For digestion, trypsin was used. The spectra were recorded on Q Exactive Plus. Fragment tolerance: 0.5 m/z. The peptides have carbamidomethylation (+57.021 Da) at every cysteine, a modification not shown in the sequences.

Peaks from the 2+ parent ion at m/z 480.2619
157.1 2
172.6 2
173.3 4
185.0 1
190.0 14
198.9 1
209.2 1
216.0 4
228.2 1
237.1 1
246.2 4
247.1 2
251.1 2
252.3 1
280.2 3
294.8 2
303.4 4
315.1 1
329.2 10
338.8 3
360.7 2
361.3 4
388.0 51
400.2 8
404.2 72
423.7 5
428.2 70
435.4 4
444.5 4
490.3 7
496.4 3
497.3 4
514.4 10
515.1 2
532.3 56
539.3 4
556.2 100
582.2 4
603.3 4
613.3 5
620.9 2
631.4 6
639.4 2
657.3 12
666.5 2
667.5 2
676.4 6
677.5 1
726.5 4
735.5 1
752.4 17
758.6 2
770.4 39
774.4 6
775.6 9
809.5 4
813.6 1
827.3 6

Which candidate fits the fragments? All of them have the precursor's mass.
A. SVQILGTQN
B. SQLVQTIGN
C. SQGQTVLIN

Option: B; peptide: SQLVQTIGN.

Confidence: very high
Assigned peaks:
190.0	y2
404.2	y4
532.3	y5
631.4	y6
216.0	b2
329.2	b3
428.2	b4
556.2	b5
657.3	b6
770.4	b7
827.3	b8
613.3	y6-18
539.3	b5-17
752.4	b7-18
809.5	b8-18
400.2	a4